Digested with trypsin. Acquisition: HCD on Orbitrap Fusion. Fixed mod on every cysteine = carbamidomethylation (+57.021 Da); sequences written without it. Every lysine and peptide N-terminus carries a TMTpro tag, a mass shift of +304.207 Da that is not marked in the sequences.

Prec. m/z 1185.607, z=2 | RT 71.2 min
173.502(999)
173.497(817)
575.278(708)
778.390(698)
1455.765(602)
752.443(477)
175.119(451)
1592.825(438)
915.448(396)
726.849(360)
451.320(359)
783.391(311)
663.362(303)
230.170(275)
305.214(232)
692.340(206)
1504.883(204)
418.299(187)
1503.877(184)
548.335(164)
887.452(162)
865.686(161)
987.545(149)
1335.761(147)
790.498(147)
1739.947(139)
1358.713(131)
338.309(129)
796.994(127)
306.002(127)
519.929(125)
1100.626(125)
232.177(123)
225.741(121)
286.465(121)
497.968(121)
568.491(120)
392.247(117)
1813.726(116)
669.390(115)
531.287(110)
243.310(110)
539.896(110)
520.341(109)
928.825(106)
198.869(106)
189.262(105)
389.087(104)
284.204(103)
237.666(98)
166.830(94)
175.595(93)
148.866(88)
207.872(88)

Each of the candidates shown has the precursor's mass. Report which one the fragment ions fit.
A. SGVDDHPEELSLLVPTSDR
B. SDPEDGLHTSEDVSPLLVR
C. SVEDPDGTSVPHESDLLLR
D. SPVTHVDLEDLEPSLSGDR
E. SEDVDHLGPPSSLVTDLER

Candidate A, SGVDDHPEELSLLVPTSDR. How many b and y ions match? 13 for A, 2 for B, 2 for C, 2 for D and 2 for E.

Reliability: 99%
Labelled peaks: 175.119: y1, 305.214: tag ion, 392.247: b1, 520.341: a3, 548.335: b3, 575.278: y5, 663.362: b4, 692.340: b10 2+, 726.849: b11-H2O 2+, 778.390: b5, 783.391: b12-H2O 2+, 887.452: a6, 915.448: b6, 987.545: y9, 1100.626: y10, 1358.713: y12, 1455.765: y13, 1592.825: y14